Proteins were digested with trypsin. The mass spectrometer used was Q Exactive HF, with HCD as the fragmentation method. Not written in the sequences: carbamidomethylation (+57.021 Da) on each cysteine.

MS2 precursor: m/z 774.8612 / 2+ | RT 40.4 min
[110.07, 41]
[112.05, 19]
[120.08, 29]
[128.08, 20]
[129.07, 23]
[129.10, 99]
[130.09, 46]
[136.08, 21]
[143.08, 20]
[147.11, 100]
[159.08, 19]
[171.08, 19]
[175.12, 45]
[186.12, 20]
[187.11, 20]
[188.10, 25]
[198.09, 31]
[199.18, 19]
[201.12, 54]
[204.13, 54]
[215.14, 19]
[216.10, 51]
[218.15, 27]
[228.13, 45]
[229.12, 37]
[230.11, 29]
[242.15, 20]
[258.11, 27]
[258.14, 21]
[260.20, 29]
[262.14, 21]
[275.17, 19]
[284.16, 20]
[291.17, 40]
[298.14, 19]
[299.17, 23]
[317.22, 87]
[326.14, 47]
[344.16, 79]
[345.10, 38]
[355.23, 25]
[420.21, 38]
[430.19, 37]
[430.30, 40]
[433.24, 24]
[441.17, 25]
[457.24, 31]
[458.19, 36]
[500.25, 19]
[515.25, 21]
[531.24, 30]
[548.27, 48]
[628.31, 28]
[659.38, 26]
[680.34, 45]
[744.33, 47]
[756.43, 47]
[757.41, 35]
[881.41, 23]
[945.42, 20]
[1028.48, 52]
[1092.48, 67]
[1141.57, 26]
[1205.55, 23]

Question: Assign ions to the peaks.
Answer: 147.11 y1 +K; 262.14 y2 +D; 500.25 y4 +HT; 744.33 y6 +PM(+15.99); 945.42 y8 +SN; 1092.48 y9 +F; 1205.55 y10 +I; 216.10 b2 +NT; 344.16 b3 +Q; 457.24 b4 +I; 129.10 y1-H2O; 130.09 y1-NH3; 680.34 y6-CH4SO; 881.41 y8-CH4SO; 1028.48 y9-CH4SO; 1141.57 y10-CH4SO; 198.09 b2-H2O; 326.14 b3-H2O; 188.10 a2; 110.07 immonium H; 120.08 immonium F

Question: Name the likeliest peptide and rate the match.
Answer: NTQIFSNPM(+15.99)HTDK - confident

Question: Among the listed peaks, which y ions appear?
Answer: y1, y2, y4, y6, y8, y9 and y10.

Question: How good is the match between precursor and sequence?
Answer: The expected m/z is 774.8592, making the error +2.6 ppm.

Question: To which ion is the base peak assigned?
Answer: The ion at m/z 147.11 is y1, corresponding to the last residue (K), charge 1+.